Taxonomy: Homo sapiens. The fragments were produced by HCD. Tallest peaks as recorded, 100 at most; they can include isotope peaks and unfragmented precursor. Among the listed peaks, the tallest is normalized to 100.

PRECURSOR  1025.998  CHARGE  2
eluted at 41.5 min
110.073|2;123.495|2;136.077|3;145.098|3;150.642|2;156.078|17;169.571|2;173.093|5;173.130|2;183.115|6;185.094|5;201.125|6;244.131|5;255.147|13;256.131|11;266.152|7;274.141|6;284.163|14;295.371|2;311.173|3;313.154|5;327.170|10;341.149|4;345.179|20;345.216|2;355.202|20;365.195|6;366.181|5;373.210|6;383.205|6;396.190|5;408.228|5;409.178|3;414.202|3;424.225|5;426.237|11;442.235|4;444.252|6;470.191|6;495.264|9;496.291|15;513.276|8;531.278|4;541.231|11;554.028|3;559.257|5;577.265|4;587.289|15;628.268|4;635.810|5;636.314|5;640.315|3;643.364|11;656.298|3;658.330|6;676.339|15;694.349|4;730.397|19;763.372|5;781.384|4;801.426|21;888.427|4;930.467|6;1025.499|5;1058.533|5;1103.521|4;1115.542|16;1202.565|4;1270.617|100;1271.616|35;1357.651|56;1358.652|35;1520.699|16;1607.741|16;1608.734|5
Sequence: VTTAASYSPDQEASFLQVH
Probability correct: 0.99
Alternative assignments: none close
Chemical formula: C90H135N23O32
Calculated mass: 2049.9643 Da
From protein: Voltage-dependent calcium channel gamma-4 subunit (CACNG4, Q9UBN1)
Protein positions: 286-304
Order not fixed by the main ion series: V1-T2, T3-A4
Peak labels: 110.073 [immonium H]; 136.077 [immonium Y]; 145.098 [internal-TA-28]; 156.078 [y1]; 173.093 [internal-TA]; 173.130 [a2]; 183.115 [b2-18]; 185.094 [internal-SP]; 201.125 [b2]; 244.131 [internal-TAA]; 255.147 [y2]; 256.131 [internal-TTA-18]; 274.141 [internal-TTA]; 284.163 [b3-18]; 341.149 [internal-PDQ]; 345.179 [internal-TTAA]; 345.216 [a4]; 355.202 [b4-18]; 365.195 [y3-18]; 366.181 [y3-17]; 373.210 [b4]; 383.205 [y3]; 409.178 [internal-ASYS]; 426.237 [b5-18]; 444.252 [b5]; 470.191 [internal-PDQE]; 496.291 [y4]; 513.276 [b6-18]; 531.278 [b6]; 541.231 [internal-PDQEA]; 587.289 [y10^2+]; 635.810 [y11^2+]; 636.314 [y11^2+ 13C]; 643.364 [y5]; 676.339 [b7-18]; 694.349 [b7]; 730.397 [y6]; 763.372 [b8-18]; 781.384 [b8]; 801.426 [y7]; 930.467 [y8]; 1058.533 [y9]; 1103.521 [b11-18]; 1270.617 [y11]; 1271.616 [y11 13C]; 1357.651 [y12]; 1358.652 [y12 13C]; 1520.699 [y13]; 1607.741 [y14]; 1608.734 [y14 13C]